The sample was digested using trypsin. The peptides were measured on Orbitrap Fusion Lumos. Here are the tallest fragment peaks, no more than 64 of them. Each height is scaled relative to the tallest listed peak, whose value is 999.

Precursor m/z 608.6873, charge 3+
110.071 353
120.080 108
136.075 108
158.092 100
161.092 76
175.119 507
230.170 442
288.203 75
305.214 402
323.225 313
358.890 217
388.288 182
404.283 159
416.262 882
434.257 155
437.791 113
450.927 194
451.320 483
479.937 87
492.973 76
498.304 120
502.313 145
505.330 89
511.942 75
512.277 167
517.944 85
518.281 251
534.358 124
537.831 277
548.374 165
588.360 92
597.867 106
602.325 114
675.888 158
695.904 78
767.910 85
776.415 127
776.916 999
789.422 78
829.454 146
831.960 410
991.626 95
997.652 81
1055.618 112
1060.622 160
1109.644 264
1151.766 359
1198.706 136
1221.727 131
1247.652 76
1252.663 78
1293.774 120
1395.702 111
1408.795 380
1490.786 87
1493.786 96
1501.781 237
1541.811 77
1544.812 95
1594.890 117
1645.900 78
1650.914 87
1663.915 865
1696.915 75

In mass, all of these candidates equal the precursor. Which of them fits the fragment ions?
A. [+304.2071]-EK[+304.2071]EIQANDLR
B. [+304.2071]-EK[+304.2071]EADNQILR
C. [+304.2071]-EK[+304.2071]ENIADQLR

(C)
Ion matches (b and y): 6 for A, 6 for B and 11 for C.

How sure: almost certain, 99%
Fragment assignments:
m/z 158.09: y1-NH3
m/z 175.12: y1
m/z 288.20: y2
m/z 305.21: cleaved tag
m/z 416.26: y3
m/z 434.26: b1
m/z 498.30: b3(2+)
m/z 602.33: y5
m/z 695.90: y9(2+)
m/z 829.45: y7
m/z 1109.64: b4
m/z 1293.77: b6
m/z 1408.80: b7